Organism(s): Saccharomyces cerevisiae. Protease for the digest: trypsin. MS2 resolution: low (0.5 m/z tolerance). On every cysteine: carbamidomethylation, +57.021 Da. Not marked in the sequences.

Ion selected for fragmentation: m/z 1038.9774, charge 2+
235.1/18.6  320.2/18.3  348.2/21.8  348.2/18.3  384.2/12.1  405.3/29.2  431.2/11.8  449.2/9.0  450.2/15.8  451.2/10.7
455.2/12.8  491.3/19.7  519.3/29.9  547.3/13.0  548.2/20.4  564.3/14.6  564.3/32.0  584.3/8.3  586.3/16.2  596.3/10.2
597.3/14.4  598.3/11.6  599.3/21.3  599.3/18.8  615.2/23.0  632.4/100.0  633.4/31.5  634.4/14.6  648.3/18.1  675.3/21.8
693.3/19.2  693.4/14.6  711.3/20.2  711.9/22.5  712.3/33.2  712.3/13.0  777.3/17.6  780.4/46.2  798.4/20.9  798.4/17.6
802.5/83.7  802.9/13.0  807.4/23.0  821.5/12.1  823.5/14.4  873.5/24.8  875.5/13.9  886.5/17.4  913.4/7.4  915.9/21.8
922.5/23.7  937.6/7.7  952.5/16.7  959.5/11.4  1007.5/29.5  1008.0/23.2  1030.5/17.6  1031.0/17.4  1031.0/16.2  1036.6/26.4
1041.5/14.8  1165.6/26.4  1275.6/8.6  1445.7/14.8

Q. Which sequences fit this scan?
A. SM[+15.9949]ITDFSNEYAGILDGEAK, probability 99%

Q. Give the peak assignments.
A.
y5	519.3
y6	632.4
y8	802.5
y9	873.5
y10	1036.6
y11	1165.6
b2	235.1
b3	348.2
b4	449.2
b5	564.3
b6	711.3
b7	798.4
b9	1041.5
b11	1275.6
b13	1445.7
b4-H2O	431.2
b6-H2O	693.3
b7-H2O	780.4
a3	320.2
y6 M+1	633.4

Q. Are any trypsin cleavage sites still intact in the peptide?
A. It has none.

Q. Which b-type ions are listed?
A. b2, b3, b4, b5, b6, b7, b9, b11 and b13.

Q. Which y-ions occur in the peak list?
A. y5, y6, y8, y9, y10 and y11.

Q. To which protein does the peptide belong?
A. Vacuolar protein sorting-associated protein 1 (VPS1, P21576), residues 370 to 388.